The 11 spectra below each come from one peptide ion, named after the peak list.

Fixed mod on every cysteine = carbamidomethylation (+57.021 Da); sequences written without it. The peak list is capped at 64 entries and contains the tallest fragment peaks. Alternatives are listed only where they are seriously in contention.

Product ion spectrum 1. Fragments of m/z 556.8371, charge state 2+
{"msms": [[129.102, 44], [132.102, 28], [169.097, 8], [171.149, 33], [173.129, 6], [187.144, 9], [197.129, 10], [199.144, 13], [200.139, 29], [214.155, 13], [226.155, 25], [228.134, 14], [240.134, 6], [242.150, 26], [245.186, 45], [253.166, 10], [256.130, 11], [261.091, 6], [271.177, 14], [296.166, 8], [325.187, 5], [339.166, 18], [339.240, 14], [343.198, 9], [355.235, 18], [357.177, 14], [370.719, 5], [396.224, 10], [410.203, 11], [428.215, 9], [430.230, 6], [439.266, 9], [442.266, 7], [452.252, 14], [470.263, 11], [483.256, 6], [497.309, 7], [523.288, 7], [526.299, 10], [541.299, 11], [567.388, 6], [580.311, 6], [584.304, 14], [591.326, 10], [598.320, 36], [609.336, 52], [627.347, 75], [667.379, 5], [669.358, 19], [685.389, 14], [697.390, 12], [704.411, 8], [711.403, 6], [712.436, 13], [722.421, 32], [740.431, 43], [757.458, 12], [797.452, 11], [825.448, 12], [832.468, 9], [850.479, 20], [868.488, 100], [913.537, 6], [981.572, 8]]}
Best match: AKAPASTIQIL
How sure: very strong, 99%
Mods: none; Mass error: -0.4 ppm; Source protein: Nop domain-containing protein (nol-58, O45012); Protein positions: 307-317; Measured neutral mass: 1111.660 Da
Fragment assignments: 868.49 is b9 | 627.35 is b7 | 609.34 is b7-H2O | 245.19 is y2 | 740.43 is b8 | 598.32 is int(PASTIQ) | 722.42 is b8-H2O | 200.14 is b2 | 132.10 is y1 | 242.15 is int(IQ) | 850.48 is b9-H2O | 355.24 is y3-H2O | 271.18 is b3 | 357.18 is int(PAST) | 214.16 is int(IQ-CO) | 712.44 is a8 | 256.13 is int(PAS) | 470.26 is int(PASTI) | 253.17 is b3-H2O | 526.30 is b6 | 439.27 is b5 | 343.20 is int(TIQ) | 169.10 is int(AP) | 981.57 is b10 | 240.13 is int(APA) | 430.23 is int(STIQ) | 913.54 is y9 | 370.72 is b8++ | 325.19 is int(TIQ-H2O)

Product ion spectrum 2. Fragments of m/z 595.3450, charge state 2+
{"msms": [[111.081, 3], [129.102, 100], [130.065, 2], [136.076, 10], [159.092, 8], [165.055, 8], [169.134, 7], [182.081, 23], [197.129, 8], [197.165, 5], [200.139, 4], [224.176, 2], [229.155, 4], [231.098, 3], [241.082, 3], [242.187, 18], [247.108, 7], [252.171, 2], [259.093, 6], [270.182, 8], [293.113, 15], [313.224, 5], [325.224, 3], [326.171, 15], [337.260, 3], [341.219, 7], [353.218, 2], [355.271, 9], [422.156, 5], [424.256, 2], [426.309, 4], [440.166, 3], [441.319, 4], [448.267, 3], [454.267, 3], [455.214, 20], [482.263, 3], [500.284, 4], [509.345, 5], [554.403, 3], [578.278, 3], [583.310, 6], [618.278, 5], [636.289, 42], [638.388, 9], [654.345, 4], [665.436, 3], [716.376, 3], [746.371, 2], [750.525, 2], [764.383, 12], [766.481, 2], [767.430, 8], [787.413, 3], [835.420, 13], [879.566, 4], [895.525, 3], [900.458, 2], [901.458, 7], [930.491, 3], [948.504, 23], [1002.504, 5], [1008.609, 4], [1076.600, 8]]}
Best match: LKLAKPVEEY
How sure: very strong, 99%
Mods: none; Mass error: +0.0 ppm; Source protein: NUC153 domain-containing protein (CELE_F58B3.4, Q20969); Protein positions: 262-271; Measured neutral mass: 1188.675 Da
Fragment assignments: 636.29 is y5 | 182.08 is y1 | 948.50 is y8 | 455.21 is int(PVEE) | 242.19 is b2 | 326.17 is int(PVE) | 293.11 is y2-H2O | 835.42 is y7 | 764.38 is y6 | 136.08 is imm. Y | 355.27 is b3 | 1076.60 is y9 | 197.13 is int(PV) | 169.13 is int(PV-CO) | 259.09 is int(EE) | 313.22 is int(KLA) | 618.28 is y5-H2O | 422.16 is y3-H2O | 879.57 is b8 | 441.32 is int(KLAK) | 200.14 is int(AK) | 1008.61 is b9 | 426.31 is b4 | 337.26 is b3-H2O | 554.40 is b5 | 325.22 is int(KPV) | 930.49 is y8-H2O | 454.27 is int(KPVE) | 440.17 is y3 | 241.08 is int(EE-H2O) | 231.10 is int(EE-CO) | 746.37 is y6-H2O | 224.18 is b2-H2O | 750.53 is b7

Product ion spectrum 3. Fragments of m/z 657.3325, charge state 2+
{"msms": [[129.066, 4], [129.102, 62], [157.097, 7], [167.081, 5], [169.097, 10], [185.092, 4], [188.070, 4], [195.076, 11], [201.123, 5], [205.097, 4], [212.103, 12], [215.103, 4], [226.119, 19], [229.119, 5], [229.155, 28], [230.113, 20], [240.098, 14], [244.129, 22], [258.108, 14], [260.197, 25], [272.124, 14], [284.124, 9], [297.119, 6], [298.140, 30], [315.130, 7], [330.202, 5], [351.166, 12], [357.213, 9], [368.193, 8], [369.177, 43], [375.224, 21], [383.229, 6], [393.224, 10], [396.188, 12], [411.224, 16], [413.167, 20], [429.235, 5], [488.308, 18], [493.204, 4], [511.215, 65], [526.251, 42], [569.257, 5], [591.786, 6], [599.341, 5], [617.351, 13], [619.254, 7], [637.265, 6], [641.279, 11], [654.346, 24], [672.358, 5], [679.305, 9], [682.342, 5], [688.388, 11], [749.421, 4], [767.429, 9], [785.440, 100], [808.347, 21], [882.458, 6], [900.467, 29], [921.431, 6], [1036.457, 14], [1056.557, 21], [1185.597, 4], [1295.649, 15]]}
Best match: QEGVDPAELDKL
How sure: very strong, 99%
Mods: none; Mass error: -0.5 ppm; Source protein: Trifunctional enzyme subunit alpha, mitochondrial (ech-1.2, Q9GYT0); Protein positions: 580-591; Measured neutral mass: 1312.650 Da
Fragment assignments: 785.44 is y7 | 511.22 is b5-H2O | 129.10 is int(GV-CO) | 369.18 is int(GVDP) | 526.25 is int(PAELD) | 298.14 is int(PAE) | 900.47 is y8 | 260.20 is y2 | 654.35 is int(PAELDK) | 244.13 is int(DK) | 1056.56 is y10 | 375.22 is y3 | 808.35 is b8-H2O | 230.11 is a2 | 413.17 is int(DPAE) | 488.31 is y4 | 411.22 is int(PAEL) | 258.11 is b2 | 240.10 is b2-H2O | 1036.46 is b10-H2O | 272.12 is int(GVD) | 617.35 is y5 | 396.19 is b4-H2O | 688.39 is y6 | 393.22 is y7++ | 169.10 is int(PA) | 679.31 is b7-H2O | 357.21 is y3-H2O | 284.12 is int(DPA) | 767.43 is y7-H2O | 157.10 is int(GV) | 315.13 is b3 | 921.43 is b9-H2O | 297.12 is b3-H2O | 882.46 is y8-H2O | 591.79 is b11++ | 599.34 is y5-H2O | 201.12 is int(LD-CO) | 229.12 is int(LD) | 1185.60 is y11 | 215.10 is int(VD)

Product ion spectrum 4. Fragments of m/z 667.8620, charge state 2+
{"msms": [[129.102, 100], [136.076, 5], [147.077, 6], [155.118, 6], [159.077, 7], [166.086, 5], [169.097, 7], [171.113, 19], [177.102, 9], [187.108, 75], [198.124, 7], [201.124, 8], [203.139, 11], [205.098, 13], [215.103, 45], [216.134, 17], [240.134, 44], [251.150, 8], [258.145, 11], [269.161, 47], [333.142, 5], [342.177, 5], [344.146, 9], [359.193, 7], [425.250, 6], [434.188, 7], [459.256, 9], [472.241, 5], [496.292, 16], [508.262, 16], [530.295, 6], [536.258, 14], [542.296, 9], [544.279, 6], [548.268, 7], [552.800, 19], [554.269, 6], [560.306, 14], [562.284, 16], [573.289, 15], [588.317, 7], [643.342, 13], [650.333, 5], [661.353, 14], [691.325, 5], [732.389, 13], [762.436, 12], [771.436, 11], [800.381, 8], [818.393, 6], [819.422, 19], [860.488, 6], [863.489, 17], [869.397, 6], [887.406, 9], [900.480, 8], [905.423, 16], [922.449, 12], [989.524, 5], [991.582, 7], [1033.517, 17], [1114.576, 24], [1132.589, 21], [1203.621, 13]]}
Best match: DVEKTTGSSKVAL
How sure: very strong, 99%
Mods: none; Mass error: +0.4 ppm; Source protein: U3 small nucleolar RNA-associated protein 15 homolog (CELE_Y23H5B.5, Q9N477); Protein positions: 110-122; Measured neutral mass: 1333.709 Da
Fragment assignments: 187.11 is a2 | 215.10 is b2 | 1114.58 is b11-H2O | 1132.59 is b11 | 863.49 is y9 | 1033.52 is b10 | 496.29 is y10++ | 905.42 is b9 | 508.26 is b10-H2O++ | 573.29 is b5 | 1203.62 is b12 | 762.44 is y8 | 203.14 is y2 | 344.15 is b3 | 887.41 is b9-H2O | 800.38 is b8-H2O | 991.58 is y10 | 359.19 is int(EKT) | 818.39 is b8 | 333.14 is int(TGSS) | 472.24 is b4

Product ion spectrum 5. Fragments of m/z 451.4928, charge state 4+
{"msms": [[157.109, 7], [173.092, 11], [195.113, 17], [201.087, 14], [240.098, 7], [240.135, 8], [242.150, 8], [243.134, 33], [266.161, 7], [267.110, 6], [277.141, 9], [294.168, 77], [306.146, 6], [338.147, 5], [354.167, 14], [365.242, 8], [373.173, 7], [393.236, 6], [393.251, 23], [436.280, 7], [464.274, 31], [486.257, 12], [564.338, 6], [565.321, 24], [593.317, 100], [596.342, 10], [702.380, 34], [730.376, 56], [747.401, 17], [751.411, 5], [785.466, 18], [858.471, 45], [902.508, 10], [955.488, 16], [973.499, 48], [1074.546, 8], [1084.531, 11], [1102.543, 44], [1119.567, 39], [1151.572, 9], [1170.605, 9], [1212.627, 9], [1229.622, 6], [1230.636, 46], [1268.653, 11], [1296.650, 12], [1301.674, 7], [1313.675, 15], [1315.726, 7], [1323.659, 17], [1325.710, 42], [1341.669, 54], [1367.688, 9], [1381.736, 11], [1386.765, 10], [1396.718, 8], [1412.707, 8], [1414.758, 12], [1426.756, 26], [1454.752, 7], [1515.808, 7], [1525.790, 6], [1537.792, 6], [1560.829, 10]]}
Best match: RHVAEHKDEKIAEQL
How sure: very strong, 99%
Mods: none; Mass error: -0.8 ppm; Source protein: Vitellogenin-6 (vit-6, P18948); Protein positions: 394-408; Measured neutral mass: 1801.942 Da
Fragment assignments: 593.32 is b5 | 294.17 is b2 | 730.38 is b6 | 973.50 is b8 | 1230.64 is b10 | 858.47 is b7 | 1102.54 is b9 | 1325.71 is b11-H2O | 702.38 is a6 | 243.13 is y2-NH3 | 464.27 is b4 | 565.32 is a5 | 955.49 is b8-H2O | 201.09 is int(AE) | 1414.76 is b12 | 486.26 is int(DEKI) | 173.09 is int(AE-CO) | 1084.53 is b9-H2O | 1386.77 is a12 | 277.14 is b2-NH3 | 1212.63 is b10-H2O | 242.15 is y2-H2O | 1074.55 is a9 | 365.24 is a3 | 373.17 is int(KDE) | 266.16 is int(HK) | 436.28 is a4 | 267.11 is int(EH) | 1525.79 is b13-H2O | 393.24 is b3 | 338.15 is int(AEH)

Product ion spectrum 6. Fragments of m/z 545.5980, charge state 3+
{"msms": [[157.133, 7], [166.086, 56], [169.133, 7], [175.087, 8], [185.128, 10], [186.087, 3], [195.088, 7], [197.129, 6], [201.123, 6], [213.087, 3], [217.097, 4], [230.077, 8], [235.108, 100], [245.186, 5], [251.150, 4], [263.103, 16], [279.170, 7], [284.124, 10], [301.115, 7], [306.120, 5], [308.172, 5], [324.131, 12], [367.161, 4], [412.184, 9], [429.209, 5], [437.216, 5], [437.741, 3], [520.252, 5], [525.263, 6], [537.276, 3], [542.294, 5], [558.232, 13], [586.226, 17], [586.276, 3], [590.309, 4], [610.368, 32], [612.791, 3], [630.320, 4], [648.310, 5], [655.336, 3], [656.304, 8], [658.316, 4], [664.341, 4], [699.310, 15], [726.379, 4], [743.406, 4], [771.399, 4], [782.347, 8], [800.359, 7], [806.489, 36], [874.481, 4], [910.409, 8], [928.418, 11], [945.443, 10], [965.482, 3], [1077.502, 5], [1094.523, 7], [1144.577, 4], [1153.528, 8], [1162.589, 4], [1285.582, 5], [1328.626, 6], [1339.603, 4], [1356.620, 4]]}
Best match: DFEGHLTQKDNALF
How sure: very strong, 99%
Mods: none; Mass error: -0.9 ppm; Source protein: Putative endoplasmic reticulum metallopeptidase 1-A (B0495.7, Q09216); Protein positions: 664-677; Measured neutral mass: 1633.772 Da
Fragment assignments: 235.11 is a2 | 166.09 is y1 | 586.23 is b5 | 263.10 is b2 | 699.31 is b6 | 558.23 is a5 | 324.13 is int(EGH) | 928.42 is b8 | 185.13 is int(AL) | 1153.53 is b10-H2O | 910.41 is b8-H2O | 230.08 is int(DN) | 782.35 is b7-H2O | 279.17 is y2 | 195.09 is int(GH) | 157.13 is int(AL-CO) | 800.36 is b7 | 301.12 is int(DNA) | 1328.63 is a12 | 306.12 is int(EGH-H2O) | 520.25 is b9-NH3++ | 429.21 is int(KDNA) | 437.22 is int(EGHL) | 1285.58 is b11 | 308.17 is int(GHL) | 1356.62 is b12 | 251.15 is int(HL) | 1339.60 is b12-NH3 | 586.28 is b10++ | 186.09 is int(NA)

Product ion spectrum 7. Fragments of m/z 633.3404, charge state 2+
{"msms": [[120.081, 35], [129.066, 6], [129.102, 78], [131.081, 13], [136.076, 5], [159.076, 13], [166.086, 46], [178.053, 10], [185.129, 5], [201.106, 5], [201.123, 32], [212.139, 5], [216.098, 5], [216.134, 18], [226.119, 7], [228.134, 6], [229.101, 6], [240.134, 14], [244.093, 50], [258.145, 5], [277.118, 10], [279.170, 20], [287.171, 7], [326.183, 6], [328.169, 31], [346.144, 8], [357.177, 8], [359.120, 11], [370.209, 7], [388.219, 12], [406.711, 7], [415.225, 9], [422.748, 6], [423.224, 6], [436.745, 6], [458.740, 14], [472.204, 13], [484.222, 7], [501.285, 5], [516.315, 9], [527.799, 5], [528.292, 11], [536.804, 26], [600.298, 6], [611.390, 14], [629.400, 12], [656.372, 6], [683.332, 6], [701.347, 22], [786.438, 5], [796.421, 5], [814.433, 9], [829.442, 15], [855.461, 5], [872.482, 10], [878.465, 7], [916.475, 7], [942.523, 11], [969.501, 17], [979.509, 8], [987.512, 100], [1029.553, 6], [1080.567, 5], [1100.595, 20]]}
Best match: ASKTKLNEDLF
How sure: very strong, 99%
Mods: none; Mass error: -0.1 ppm; Source protein: ANK_REP_REGION domain-containing protein (CELE_T07C4.3, A0A8S4SL88); Protein positions: 461-471; Measured neutral mass: 1264.666 Da
Fragment assignments: 987.51 is b9 | 244.09 is int(NE) | 166.09 is y1 | 120.08 is imm. F | 1100.60 is b10 | 279.17 is y2 | 216.13 is int(SK) | 969.50 is b9-H2O | 611.39 is b6-H2O | 131.08 is a2 | 472.20 is int(LNED) | 159.08 is b2 | 388.22 is b4 | 629.40 is b6 | 359.12 is int(NED) | 872.48 is b8 | 516.32 is b5 | 979.51 is y8 | 357.18 is int(LNE) | 370.21 is b4-H2O | 287.17 is b3 | 878.47 is y7 | 436.75 is b8++ | 228.13 is int(LN) | 855.46 is b8-NH3 | 216.10 is int(NE-CO)

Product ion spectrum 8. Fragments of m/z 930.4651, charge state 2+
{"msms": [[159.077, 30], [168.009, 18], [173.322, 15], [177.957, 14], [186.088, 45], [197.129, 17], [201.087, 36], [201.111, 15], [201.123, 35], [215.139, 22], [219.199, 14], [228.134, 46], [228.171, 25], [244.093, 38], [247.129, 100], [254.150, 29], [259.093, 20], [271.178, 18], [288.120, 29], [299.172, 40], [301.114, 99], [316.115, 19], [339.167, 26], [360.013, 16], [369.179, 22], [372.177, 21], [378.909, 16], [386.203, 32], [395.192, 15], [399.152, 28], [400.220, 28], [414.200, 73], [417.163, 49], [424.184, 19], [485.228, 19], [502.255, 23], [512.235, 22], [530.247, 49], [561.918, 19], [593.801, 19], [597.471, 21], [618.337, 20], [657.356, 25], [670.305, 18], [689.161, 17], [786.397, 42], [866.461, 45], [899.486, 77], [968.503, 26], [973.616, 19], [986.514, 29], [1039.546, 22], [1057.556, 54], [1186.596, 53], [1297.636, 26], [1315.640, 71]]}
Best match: VKAATGEEISAEELGGADL
How sure: very strong, 99%
Mods: none; Mass error: -0.2 ppm; Source protein: Probable methylcrotonoyl-CoA carboxylase beta chain, mitochondrial (mccc-2, P34385); Protein positions: 292-310; Measured neutral mass: 1858.916 Da
Fragment assignments: 247.13 is y2 | 301.11 is int(GGAD) | 899.49 is b9 | 414.20 is y5-H2O | 1315.64 is b13 | 1057.56 is b11 | 1186.60 is b12 | 417.16 is int(TGEE) | 228.13 is int(LGG) | 186.09 is int(GGA) | 786.40 is b8 | 299.17 is int(LGGA) | 244.09 is int(GAD) | 986.51 is b10 | 288.12 is int(TGE) | 1297.64 is b13-H2O | 968.50 is b10-H2O | 228.17 is b2 | 657.36 is b7 | 1039.55 is b11-H2O | 372.18 is int(EEI) | 593.80 is b12++ | 316.12 is int(GEE) | 271.18 is int(KAA)

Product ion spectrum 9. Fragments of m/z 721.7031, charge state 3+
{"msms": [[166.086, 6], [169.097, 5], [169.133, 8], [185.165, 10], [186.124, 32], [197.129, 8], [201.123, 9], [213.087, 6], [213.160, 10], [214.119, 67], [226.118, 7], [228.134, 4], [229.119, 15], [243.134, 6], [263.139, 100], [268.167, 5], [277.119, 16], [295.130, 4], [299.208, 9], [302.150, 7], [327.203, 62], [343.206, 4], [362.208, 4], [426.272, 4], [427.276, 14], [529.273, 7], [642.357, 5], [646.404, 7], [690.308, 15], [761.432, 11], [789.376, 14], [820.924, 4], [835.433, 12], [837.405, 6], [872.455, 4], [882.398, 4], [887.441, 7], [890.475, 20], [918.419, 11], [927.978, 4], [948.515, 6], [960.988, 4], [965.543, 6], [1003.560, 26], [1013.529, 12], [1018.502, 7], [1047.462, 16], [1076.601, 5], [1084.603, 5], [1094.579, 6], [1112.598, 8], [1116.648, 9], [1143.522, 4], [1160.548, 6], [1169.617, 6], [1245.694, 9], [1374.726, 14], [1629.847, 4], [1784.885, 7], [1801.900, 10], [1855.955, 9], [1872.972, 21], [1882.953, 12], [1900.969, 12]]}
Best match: KDSTSNGVEELLEDRKVPF
How sure: very strong, 99%
Mods: none; Mass error: +0.9 ppm; Source protein: NADPH:adrenodoxin oxidoreductase, mitochondrial (CELE_Y62E10A.6, Q9U1X0); Protein positions: 399-417; Measured neutral mass: 2162.087 Da
Fragment assignments: 263.14 is y2 | 1003.56 is y8 | 1872.97 is a17 | 890.48 is y7 | 1047.46 is b10 | 229.12 is int(VE) | 690.31 is b7 | 1374.73 is y11 | 789.38 is b8 | 1882.95 is b17-H2O | 1900.97 is b17 | 918.42 is b9 | 761.43 is y6 | 1801.90 is b16 | 1245.69 is y10 | 201.12 is int(VE-CO) | 1116.65 is y9 | 197.13 is int(VP) | 169.13 is int(VP-CO) | 1784.89 is b16-NH3 | 226.12 is b2-H2O | 529.27 is int(EDRK) | 646.40 is y5 | 243.13 is int(EL) | 1160.55 is b11 | 166.09 is y1 | 837.41 is b15++ | 362.21 is y3 | 1143.52 is b11-NH3

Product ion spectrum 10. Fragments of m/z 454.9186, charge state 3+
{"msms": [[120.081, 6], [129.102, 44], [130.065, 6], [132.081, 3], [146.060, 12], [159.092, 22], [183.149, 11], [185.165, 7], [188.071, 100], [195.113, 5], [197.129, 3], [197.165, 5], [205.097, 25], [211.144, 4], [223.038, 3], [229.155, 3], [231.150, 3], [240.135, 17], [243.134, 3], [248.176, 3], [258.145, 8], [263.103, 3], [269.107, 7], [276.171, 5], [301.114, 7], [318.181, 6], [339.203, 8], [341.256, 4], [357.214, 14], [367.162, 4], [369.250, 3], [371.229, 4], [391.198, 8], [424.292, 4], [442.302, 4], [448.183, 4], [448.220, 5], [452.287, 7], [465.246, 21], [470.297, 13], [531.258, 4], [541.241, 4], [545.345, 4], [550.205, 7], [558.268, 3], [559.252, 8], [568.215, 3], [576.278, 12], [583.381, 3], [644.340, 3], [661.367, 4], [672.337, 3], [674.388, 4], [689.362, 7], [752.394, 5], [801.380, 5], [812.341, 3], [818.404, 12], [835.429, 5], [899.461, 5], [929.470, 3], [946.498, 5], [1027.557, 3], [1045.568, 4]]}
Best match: KFDGQIEKVIW
How sure: very strong, 99%
Mods: none; Mass error: -0.3 ppm; Source protein: WD_REPEATS_REGION domain-containing protein (pwp-1, Q9NAQ2); Protein positions: 331-341; Measured neutral mass: 1361.734 Da
Fragment assignments: 205.10 is y1 | 159.09 is imm. W | 357.21 is int(EKV) | 470.30 is int(IEKV) | 576.28 is b5 | 818.40 is b7 | 391.20 is b3 | 559.25 is b5-NH3 | 339.20 is int(EKV-H2O) | 689.36 is b6 | 301.11 is int(DGQ) | 120.08 is imm. F | 318.18 is y2 | 448.22 is b4 | 801.38 is b7-NH3 | 946.50 is b8 | 276.17 is b2 | 1045.57 is b9 | 371.23 is int(IEK) | 674.39 is y5 | 448.18 is int(FDGQ) | 545.35 is y4 | 661.37 is a6 | 341.26 is int(KVI) | 929.47 is b8-NH3 | 672.34 is b6-NH3 | 248.18 is a2 | 1027.56 is b9-H2O | 558.27 is b5-H2O

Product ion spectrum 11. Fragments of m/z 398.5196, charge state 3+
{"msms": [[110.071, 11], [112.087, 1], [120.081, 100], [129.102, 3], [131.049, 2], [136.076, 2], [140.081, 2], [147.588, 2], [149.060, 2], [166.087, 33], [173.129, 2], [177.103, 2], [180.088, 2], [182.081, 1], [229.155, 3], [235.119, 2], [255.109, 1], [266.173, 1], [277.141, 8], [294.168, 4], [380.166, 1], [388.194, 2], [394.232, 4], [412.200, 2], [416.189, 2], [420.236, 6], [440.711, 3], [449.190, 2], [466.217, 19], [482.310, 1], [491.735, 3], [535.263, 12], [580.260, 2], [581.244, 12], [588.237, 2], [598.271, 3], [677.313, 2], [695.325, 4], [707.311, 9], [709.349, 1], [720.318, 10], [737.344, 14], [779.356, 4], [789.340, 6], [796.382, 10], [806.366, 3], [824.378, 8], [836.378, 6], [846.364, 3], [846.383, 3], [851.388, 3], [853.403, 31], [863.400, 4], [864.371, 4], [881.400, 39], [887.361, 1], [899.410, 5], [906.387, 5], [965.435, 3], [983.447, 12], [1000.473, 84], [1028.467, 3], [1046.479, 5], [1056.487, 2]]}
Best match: HRGDDRSGFF
How sure: very strong, 99%
Mods: none; Mass error: -0.3 ppm; Source protein: RRM domain-containing protein (hrpu-2, G4SPY0); Protein positions: 664-673; Measured neutral mass: 1192.537 Da
Fragment assignments: 120.08 is imm. F | 1000.47 is a9 | 881.40 is b8 | 166.09 is y1 | 853.40 is a8 | 466.22 is b4 | 737.34 is b6 | 581.24 is b5 | 110.07 is imm. H | 796.38 is a7 | 720.32 is b6-NH3 | 824.38 is b7 | 277.14 is b2-NH3 | 294.17 is b2 | 864.37 is b8-NH3 | 806.37 is b7-H2O | 1028.47 is b9 | 416.19 is int(DRSG) | 449.19 is b4-NH3 | 147.59 is b2++ | 1056.49 is y9 | 112.09 is imm. R-NH3 | 709.35 is a6 | 266.17 is a2

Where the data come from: Taxonomy: Caenorhabditis elegans. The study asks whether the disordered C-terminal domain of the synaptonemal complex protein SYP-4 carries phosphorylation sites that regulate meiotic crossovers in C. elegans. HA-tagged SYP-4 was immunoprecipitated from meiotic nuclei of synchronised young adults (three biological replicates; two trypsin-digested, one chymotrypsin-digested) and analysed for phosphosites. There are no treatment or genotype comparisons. The proteins underwent chymotrypsin digestion.